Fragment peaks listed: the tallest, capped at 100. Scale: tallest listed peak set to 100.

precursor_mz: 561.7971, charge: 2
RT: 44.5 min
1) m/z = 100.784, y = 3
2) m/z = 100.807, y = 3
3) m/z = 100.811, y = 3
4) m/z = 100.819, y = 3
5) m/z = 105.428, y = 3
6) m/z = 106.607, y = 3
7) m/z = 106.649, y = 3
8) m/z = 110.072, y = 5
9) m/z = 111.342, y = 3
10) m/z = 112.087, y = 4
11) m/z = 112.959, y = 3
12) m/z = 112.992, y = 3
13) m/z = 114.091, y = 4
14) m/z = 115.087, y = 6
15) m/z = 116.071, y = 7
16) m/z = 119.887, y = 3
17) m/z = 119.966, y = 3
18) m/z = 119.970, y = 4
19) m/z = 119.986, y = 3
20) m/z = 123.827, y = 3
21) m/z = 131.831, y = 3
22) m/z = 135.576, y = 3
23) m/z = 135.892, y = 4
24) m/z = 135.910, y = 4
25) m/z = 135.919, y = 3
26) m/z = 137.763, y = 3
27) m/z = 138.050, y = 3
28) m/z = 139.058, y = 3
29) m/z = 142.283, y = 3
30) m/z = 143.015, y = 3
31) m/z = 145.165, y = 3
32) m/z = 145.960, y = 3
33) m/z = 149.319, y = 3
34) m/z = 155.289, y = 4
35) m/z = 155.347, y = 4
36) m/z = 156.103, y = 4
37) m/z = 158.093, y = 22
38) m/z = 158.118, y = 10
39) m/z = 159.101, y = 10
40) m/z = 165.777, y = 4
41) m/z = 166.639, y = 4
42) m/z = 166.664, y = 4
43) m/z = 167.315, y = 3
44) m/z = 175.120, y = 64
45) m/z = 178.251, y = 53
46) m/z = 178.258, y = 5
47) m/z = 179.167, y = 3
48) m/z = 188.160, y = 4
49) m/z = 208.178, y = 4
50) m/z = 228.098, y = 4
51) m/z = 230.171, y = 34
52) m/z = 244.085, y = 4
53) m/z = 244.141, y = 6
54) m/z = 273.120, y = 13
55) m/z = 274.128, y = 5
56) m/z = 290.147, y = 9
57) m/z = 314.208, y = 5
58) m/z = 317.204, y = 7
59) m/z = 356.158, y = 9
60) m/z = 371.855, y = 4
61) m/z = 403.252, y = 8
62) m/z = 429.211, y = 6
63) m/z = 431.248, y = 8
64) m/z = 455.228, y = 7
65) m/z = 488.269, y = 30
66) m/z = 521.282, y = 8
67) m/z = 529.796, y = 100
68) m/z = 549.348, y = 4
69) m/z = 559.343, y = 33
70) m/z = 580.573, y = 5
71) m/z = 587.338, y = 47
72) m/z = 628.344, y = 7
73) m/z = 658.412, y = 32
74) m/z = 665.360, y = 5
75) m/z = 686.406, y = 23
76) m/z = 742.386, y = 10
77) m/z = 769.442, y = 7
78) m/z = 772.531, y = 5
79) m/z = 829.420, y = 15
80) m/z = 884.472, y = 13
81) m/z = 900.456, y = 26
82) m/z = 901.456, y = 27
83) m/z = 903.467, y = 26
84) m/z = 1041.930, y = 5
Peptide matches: {"[TMT6plex]-SNGVVM[Oxidation]DR": "secure"}
Calculated mass: 1121.5702 Da
Precursor error: +8.4 ppm
Share of listed intensity explained: 54%
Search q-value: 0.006
Source protein: Mg2 transporter protein CorA family protein (Dhaf_3494, B8FQ51)
Residues: 186-193
Organism: Desulfitobacterium hafniense
Observed mass: 1121.580 Da
Stretches of unproven order: none
Peak annotations:
- precursor-CH4SO^2+, 529.796
- y1, 175.120
- b4, 587.338
- intact tag, 230.171
- a4, 559.343
- a5, 658.412
- b3, 488.269
- b5, 686.406
- y1-NH3, 158.093
- b7-CH4SO, 884.472
- y2-NH3, 273.120
- y7-CH4SO, 742.386
- y2, 290.147
- a2, 403.252
- b2, 431.248
- y6-CH4SO, 628.344
- b6-CH4SO, 769.442
- b1, 317.204
- imm(R-NH3), 112.087

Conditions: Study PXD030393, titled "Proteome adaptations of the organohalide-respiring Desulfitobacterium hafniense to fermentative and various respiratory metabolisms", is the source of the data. Sample origin: Desulfitobacterium hafniense DCB-2. Recorded for this sample: strain: DCB-2; material: cells; extract: OFF-Gel peptide fraction; fraction: 02. Digestion was done with trypsin. Acquisition details: instrument Orbitrap Fusion Lumos, fragmentation HCD.